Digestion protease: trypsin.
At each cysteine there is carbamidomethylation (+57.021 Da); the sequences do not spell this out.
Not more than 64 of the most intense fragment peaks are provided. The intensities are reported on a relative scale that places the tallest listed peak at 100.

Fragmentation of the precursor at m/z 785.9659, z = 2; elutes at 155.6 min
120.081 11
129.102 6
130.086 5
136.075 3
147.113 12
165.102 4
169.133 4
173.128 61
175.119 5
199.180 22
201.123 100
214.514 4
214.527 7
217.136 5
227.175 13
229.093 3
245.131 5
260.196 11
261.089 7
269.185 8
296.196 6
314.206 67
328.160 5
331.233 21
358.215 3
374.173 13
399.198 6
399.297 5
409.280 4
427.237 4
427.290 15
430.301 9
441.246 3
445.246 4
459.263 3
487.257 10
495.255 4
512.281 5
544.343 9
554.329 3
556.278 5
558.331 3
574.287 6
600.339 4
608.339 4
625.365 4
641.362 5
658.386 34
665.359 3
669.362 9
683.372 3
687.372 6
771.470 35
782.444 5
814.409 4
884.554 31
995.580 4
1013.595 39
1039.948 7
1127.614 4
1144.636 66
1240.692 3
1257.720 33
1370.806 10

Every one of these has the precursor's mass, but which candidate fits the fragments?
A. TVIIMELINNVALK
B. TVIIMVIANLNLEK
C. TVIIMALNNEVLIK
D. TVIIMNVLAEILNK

It's A: TVIIMELINNVALK.

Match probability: 99%
Marked peaks: 129.10 = y_1-H2O, 130.09 = y_1-NH3, 147.11 = y_1, 173.13 = a_2, 199.18 = int II-CO, 201.12 = b_2, 217.14 = int IM-CO, 227.18 = int II, 229.09 = int NN, 245.13 = int IM, 260.20 = y_2, 261.09 = int ME, 296.20 = b_3-H2O, 314.21 = b_3, 328.16 = int NNV, 331.23 = y_3, 358.22 = int IIM, 374.17 = int IME, 399.20 = int NNVA, 399.30 = a_4, 409.28 = b_4-H2O, 427.29 = b_4, 430.30 = y_4, 441.25 = int INNV, 487.26 = int IIME, 544.34 = y_5, 558.33 = b_5, 641.36 = y_6-NH3, 658.39 = y_6, 669.36 = b_6-H2O, 687.37 = b_6, 771.47 = y_7, 782.44 = b_7-H2O, 884.55 = y_8, 995.58 = y_9-H2O, 1013.60 = y_9, 1127.61 = y_10-NH3, 1144.64 = y_10, 1240.69 = b_11, 1257.72 = y_11, 1370.81 = y_12